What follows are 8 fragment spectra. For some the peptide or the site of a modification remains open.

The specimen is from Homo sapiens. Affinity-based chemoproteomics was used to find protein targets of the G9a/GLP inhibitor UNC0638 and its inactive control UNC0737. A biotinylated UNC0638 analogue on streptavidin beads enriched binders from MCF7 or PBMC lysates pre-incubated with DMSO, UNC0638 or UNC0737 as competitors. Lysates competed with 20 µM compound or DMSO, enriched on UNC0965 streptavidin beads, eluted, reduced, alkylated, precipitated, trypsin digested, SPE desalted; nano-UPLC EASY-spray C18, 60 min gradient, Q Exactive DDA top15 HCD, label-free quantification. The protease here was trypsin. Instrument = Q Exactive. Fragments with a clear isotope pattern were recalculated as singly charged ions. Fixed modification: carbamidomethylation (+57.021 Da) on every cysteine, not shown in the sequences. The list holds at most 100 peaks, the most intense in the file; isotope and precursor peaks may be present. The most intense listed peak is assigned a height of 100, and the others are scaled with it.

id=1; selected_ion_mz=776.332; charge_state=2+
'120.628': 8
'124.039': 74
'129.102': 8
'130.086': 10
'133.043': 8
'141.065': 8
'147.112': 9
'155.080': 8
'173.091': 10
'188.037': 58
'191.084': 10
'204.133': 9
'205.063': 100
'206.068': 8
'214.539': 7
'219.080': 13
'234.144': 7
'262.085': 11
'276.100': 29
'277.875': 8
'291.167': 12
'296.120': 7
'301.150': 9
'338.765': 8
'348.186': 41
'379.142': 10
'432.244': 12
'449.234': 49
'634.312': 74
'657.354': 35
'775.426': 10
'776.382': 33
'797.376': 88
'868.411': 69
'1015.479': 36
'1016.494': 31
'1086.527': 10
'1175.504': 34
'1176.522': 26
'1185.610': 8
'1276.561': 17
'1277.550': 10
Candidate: GM[+15.9949]ATCFAYGQTGSGK (very high, 99%)
Molecular formula: C64H98N18O23S2
Calculated mass: 1550.6494 Da
Intensity explained: 65%
Cleavages seen: 12 of 14
Order not shown by the fragments: G1-M2, G9-Q10
Fragment assignments: y1-18 = 129.102, y1-17 = 130.086, immonium C(cam) = 133.043, b2-64 = 141.065, y1 = 147.112, AT-18 internal = 155.080, AT internal = 173.091, M[+15.9949]A-28 internal = 191.084, y2 = 204.133, b2 = 205.063, b2 isotope = 206.068, M[+15.9949]A internal = 219.080, TC internal = 262.085, b3 = 276.100, y3 = 291.167, y4 = 348.186, CFA internal = 379.142, y5 = 449.234, y7 = 634.312, y8 = 797.376, y9 = 868.411, y10 = 1015.479, y11 = 1175.504, y12 = 1276.561

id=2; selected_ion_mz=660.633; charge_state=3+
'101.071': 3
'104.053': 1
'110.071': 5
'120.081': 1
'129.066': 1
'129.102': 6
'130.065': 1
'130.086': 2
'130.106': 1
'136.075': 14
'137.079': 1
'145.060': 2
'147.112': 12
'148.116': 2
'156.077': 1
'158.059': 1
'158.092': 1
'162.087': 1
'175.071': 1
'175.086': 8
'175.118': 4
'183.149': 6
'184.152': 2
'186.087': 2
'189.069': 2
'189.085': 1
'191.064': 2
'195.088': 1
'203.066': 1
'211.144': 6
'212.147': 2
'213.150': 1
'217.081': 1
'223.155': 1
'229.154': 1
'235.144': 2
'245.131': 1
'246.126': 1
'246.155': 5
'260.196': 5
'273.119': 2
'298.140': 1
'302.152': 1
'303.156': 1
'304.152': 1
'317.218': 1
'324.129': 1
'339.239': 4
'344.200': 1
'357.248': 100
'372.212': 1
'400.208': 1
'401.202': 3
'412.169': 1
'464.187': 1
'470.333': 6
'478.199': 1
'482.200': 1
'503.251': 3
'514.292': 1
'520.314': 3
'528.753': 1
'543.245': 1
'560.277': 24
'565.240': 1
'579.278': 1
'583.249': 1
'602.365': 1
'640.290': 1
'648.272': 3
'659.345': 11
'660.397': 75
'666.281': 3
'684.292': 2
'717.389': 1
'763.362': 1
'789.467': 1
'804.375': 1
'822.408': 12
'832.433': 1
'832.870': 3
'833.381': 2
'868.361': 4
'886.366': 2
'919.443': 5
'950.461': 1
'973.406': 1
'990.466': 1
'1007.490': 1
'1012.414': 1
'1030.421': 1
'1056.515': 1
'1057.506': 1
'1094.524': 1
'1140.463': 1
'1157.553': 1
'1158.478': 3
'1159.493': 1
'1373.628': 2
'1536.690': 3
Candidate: DSLGAYSETHSDDVTQVR (high, 90%)
Molecular formula: C81H126N24O34
Calculated mass: 1978.8868 Da
Intensity explained: 12%
Cleavages seen: 11 of 17
Order not shown by the fragments: D1-S2, S7-E8, S11-D12, V14-V17
Fragment assignments: immonium Q = 101.071, immonium H = 110.071, immonium Y = 136.075, immonium Y isotope = 137.079, y1-17 = 158.092, a2 = 175.071, y1 = 175.118, b2 = 203.066, b3-18 = 298.140, y9^2+ = 528.753, y10^2+ = 579.278, y5 = 602.365, y6 = 717.389, y14^2+ = 804.375, y15^2+ = 832.870, y8 = 919.443, y9 = 1056.515, y10 = 1157.553, y12 = 1373.628, y13 = 1536.690

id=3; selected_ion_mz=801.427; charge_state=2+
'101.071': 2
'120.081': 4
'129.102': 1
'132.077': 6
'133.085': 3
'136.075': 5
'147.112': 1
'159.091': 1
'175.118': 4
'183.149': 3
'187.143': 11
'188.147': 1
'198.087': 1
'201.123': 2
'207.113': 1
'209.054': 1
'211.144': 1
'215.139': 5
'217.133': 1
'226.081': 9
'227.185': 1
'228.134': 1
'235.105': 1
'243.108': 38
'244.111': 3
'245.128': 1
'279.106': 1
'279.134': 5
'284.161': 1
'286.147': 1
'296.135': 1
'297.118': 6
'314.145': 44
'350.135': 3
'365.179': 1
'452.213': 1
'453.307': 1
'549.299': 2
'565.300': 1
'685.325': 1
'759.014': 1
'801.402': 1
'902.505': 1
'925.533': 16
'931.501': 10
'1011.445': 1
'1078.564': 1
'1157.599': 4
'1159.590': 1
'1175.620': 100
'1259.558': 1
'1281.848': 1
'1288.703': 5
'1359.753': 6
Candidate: NQALPFPSNITLMR (high, 90%)
Molecular formula: C71H116N20O20S
Calculated mass: 1600.8395 Da
Intensity explained: 77%
Cleavages seen: 6 of 13
Order not shown by the fragments: N1-Q2, P7-M13
Fragment assignments: immonium Q = 101.071, immonium F = 120.081, y1 = 175.118, LP-28 internal = 183.149, IT-28 internal = 187.143, IT-28 internal isotope = 188.147, LP internal = 211.144, IT internal = 215.139, PF-28 internal = 217.133, b2-17 = 226.081, NI internal = 228.134, b2 = 243.108, b2 isotope = 244.111, PF internal = 245.128, a3 = 286.147, b3-18 = 296.135, b3-17 = 297.118, b3 = 314.145, y8 = 931.501, y9 = 1078.564, y10 = 1175.620, y11 = 1288.703

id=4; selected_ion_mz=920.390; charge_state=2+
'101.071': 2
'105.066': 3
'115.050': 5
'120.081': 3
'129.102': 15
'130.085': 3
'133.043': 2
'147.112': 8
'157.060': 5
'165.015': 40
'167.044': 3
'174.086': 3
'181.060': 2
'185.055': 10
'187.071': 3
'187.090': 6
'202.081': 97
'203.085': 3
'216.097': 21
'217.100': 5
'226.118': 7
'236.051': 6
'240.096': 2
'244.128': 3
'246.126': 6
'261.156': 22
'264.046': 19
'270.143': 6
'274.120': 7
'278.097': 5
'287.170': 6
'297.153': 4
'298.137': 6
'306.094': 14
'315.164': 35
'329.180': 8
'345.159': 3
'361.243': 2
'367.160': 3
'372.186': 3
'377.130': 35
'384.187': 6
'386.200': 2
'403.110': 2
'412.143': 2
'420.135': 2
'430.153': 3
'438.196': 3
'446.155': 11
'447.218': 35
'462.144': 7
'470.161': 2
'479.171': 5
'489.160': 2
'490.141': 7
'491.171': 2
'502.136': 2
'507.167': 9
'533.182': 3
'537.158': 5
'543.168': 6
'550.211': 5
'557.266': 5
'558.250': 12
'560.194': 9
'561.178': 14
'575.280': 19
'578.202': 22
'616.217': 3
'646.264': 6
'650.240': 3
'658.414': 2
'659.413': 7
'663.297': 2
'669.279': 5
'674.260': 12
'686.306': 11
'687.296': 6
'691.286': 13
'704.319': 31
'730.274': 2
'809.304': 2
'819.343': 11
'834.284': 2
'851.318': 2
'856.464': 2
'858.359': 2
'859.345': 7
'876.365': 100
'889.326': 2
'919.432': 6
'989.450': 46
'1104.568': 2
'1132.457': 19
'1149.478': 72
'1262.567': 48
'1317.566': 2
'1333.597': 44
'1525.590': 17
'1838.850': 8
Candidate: KNEEM[+15.9949]EVMEVEDEGR (low, 50%); or KNEEM[+15.9949]EVMEEVDEGR (very low, 5%)
Fragment assignments under the best match: b2-17 = 226.118, b3 = 372.186, y6-18 = 686.306, y6-17 = 687.296, y6 = 704.319, b7-18 = 858.359, b7-17 = 859.345, b7 = 876.365

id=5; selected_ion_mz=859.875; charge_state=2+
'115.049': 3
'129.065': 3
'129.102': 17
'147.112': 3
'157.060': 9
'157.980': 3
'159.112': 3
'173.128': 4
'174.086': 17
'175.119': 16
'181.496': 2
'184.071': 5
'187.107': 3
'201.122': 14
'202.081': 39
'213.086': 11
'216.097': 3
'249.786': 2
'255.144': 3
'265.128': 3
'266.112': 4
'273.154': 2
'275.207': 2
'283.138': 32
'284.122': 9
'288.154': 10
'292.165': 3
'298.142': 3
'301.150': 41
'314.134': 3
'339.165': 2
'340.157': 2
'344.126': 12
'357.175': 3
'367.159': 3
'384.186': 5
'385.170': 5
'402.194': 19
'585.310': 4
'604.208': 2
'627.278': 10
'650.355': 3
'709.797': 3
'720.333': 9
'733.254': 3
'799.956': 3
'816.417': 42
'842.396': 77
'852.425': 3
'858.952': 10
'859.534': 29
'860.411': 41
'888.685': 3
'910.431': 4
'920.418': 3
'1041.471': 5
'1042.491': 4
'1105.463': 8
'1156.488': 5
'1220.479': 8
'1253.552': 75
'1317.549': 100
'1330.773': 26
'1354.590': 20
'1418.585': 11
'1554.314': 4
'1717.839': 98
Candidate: NSVTPDMMEEM[+15.9949]YKK (moderate, 70%); or NSVTPDMM[+15.9949]EEMYKK (very low, 15%); or NSVTPDM[+15.9949]MEEMYKK (very low, 10%)
Fragment assignments under the best match: y1-18 = 129.102, y1 = 147.112, a2 = 174.086, b2-18 = 184.071, b2 = 202.081, a3 = 273.154, y2 = 275.207, b3-18 = 283.138, b3-17 = 284.122, SVT internal = 288.154, b3 = 301.150, TPD internal = 314.134, PDM internal = 344.126, b4-18 = 384.186, b4-17 = 385.170, b4 = 402.194, y4 = 585.310, PDMME internal = 604.208, y11^2+ = 709.797, PDMMEE internal = 733.254, y7-64 = 910.431, y8-64 = 1041.471, y8 = 1105.463, y9-64 = 1156.488, y9 = 1220.479, y10-64 = 1253.552, y10 = 1317.549, y11-64 = 1354.590, y11 = 1418.585

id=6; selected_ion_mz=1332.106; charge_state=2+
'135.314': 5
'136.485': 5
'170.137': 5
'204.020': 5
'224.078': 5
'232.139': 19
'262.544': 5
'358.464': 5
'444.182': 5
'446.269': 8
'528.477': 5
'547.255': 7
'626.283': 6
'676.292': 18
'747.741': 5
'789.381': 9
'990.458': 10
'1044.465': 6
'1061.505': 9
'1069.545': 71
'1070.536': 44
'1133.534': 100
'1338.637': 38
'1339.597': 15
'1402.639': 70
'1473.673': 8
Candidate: NSPGTYQELAEAPGDPQWM[+15.9949]ETIGR (high, 90%)
Molecular formula: C114H171N31O41S
Calculated mass: 2662.1969 Da
Intensity explained: 71%
Cleavages seen: 6 of 23
Order not shown by the fragments: N1-L9, A10-E11, P13-D15, P16-E20, T21-I22, G23-R24
Fragment assignments: y2 = 232.139, y4 = 446.269, PGTYQE internal = 676.292, b9 = 990.458, b10-17 = 1044.465, y9-64 = 1069.545, y9 = 1133.534, y12-64 = 1338.637, y12 = 1402.639, y13 = 1473.673

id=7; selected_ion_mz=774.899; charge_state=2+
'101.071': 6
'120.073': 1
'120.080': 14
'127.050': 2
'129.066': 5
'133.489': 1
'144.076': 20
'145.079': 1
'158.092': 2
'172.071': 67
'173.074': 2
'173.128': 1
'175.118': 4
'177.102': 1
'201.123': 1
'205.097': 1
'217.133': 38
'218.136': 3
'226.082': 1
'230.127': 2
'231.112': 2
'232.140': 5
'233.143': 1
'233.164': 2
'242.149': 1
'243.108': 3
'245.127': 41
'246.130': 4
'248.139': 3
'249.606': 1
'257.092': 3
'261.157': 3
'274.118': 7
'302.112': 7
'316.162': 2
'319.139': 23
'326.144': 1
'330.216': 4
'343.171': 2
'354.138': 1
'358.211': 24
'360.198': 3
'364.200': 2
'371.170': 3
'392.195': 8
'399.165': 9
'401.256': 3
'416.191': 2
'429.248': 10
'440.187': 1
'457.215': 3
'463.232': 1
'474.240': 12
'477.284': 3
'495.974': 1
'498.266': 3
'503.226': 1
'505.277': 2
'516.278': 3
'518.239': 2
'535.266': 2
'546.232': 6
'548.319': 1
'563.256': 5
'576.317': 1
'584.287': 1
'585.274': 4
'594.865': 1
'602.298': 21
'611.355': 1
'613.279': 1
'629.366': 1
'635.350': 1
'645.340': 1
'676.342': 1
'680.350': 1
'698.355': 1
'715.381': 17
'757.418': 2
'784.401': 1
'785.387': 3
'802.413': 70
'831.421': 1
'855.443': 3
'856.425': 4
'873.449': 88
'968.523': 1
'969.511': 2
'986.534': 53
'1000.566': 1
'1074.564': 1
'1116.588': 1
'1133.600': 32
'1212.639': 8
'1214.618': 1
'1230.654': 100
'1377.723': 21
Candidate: FGNPAISVSLSPM[+15.9949]GR (moderate, 70%); or FGPNAISVSLSPM[+15.9949]GR (very low, 5%)
Fragment assignments under the best match: immonium F = 120.080, GN-28 internal = 144.076, GN-28 internal isotope = 145.079, y1-17 = 158.092, GN internal = 172.071, GN internal isotope = 173.074, IS-28 internal = 173.128, y1 = 175.118, a2 = 177.102, IS internal = 201.123, b2 = 205.097, y2 = 232.140, y2 isotope = 233.143, b3-17 = 302.112, b3 = 319.139, b4-17 = 399.165, b4 = 416.191, y5-17 = 546.232, y5 = 563.256, y6 = 676.342, b9-18 = 855.443, b9-17 = 856.425, b9 = 873.449, b10-18 = 968.523, b10-17 = 969.511, b10 = 986.534, y11-17 = 1116.588, y11 = 1133.600, y12-18 = 1212.639, y12 = 1230.654

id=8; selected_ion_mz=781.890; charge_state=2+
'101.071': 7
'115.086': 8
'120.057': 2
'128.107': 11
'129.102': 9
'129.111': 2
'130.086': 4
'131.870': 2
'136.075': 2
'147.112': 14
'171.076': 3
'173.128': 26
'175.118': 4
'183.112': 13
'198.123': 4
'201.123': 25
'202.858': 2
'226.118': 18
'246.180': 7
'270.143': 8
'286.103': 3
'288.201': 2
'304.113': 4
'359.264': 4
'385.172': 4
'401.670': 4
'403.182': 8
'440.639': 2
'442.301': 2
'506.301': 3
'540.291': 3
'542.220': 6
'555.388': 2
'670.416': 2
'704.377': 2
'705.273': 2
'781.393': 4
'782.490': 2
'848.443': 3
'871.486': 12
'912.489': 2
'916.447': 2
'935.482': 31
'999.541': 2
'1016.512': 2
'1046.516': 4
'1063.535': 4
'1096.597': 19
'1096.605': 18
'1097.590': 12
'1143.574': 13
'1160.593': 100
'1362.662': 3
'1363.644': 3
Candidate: VTSDPQSNDIM[+15.9949]LVK (very high, 99%)
Molecular formula: C65H111N17O25S
Calculated mass: 1561.7658 Da
Intensity explained: 79%
Cleavages seen: 9 of 13
Order not shown by the fragments: V1-T2, S3-D4, N8-I10
Fragment assignments: immonium Q = 101.071, y1-18 = 129.102, y1-17 = 130.086, y1 = 147.112, a2 = 173.128, b2-18 = 183.112, PQ-28 internal = 198.123, b2 = 201.123, PQ internal = 226.118, y2 = 246.180, b3-18 = 270.143, TSD-18 internal = 286.103, TSD internal = 304.113, y3 = 359.264, b4-18 = 385.172, b4 = 403.182, y4-64 = 442.301, y4 = 506.301, PQSND internal = 542.220, y5-64 = 555.388, y7 = 848.443, y8-64 = 871.486, y8 = 935.482, y9-64 = 999.541, y9-17 = 1046.516, y9 = 1063.535, y10-64 = 1096.597, y10-17 = 1143.574, y10 = 1160.593, y12 = 1362.662